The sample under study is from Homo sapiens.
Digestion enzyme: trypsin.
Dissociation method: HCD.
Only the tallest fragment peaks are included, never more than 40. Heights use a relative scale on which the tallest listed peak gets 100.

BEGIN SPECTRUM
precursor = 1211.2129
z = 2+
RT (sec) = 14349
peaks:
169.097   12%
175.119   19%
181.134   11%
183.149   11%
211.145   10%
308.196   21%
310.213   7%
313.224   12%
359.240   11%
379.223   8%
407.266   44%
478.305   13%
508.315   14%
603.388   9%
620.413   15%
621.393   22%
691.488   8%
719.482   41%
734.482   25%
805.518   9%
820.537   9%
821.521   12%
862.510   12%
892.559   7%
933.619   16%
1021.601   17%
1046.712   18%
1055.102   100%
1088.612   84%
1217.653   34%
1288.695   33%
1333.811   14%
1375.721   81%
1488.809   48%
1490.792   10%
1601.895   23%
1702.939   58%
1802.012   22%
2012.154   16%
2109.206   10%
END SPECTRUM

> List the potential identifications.
KLAPPLVTLLSAEPELQYVALR [secure]

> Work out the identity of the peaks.
169.10	internal-AP
175.12	y1+
183.15	internal-PL-CO
211.15	internal-PL
308.20	internal-PPL
310.21	internal-PLV
313.22	b3+
359.24	y3+
407.27	internal-PPLV
508.32	internal-PPLVT
603.39	b6-NH3+
620.41	b6+
691.49	a7+
719.48	b7+
820.54	b8+
862.51	y7+
933.62	b9+
1055.10	y19++
1088.61	y9+
1217.65	y10+
1288.70	y11+
1333.81	b13+
1375.72	y12+
1488.81	y13+
1601.90	y14+
1702.94	y15+
1802.01	y16+
2012.15	y18+
2109.21	y19+

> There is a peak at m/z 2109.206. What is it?
The peak at m/z 2109.206 is assigned to y19+, which represents the last 19 residues (PPLVTLLSAEPELQYVALR), charge 1+.

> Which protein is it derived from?
AP-1 complex subunit beta-1 (AP1B1, Q10567), residues 283 to 304.

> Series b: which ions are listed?
b3, b6, b7, b8, b9 and b13.